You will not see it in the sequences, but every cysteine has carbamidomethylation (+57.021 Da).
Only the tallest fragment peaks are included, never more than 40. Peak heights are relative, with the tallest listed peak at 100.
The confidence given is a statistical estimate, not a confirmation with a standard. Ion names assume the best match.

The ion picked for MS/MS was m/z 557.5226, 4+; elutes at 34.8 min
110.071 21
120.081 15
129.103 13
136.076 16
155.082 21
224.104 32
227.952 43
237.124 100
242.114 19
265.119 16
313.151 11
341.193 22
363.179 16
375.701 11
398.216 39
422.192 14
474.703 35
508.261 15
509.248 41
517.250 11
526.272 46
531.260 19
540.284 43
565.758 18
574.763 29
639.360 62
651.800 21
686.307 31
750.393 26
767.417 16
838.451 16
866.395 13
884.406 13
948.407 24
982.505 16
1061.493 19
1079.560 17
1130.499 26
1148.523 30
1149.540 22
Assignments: {"237.12": "a2", "639.36": "y6", "526.27": "y5", "540.28": "y11++", "509.25": "y5-NH3", "398.22": "y4", "474.70": "b7++", "224.10": "int SPG-H2O", "686.31": "b5", "1148.52": "b9", "574.76": "b9++", "1130.50": "b9-H2O", "750.39": "y7-NH3", "948.41": "b7", "341.19": "y3", "110.07": "H immonium", "651.80": "b11++", "155.08": "int PG", "242.11": "int SPG", "1061.49": "b8", "565.76": "b9-H2O++", "1079.56": "y11", "982.51": "y10", "265.12": "b2", "767.42": "y7", "136.08": "Y immonium", "838.45": "y8", "120.08": "F immonium", "422.19": "int FHH", "129.10": "y1-H2O", "375.70": "y7-NH3++", "313.15": "int PGSA"}
Peptide: TYFHHFDLSPGSAQIQGHGK
Chance of being right: 99%
Formula: C101H143N29O29; Precursor error: +0.3 ppm; Backbone bonds with an ion: 13 of 19; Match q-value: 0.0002; Source protein: Hemoglobin subunit alpha (LOC101704581, G5BXY1); Location: 42-61; Taxon: Heterocephalus glaber; Measured neutral mass: 2226.061 Da; Residues the ladder does not order: T1-Y2, F3-H5, F6-D7, H18-K20

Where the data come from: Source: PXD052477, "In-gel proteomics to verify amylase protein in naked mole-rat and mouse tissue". Species listed for the study: Mus musculus and Heterocephalus glaber. Protein cleavage by trypsin. For these measurements the instrument was Orbitrap Exploris 480 and fragmentation was done by HCD.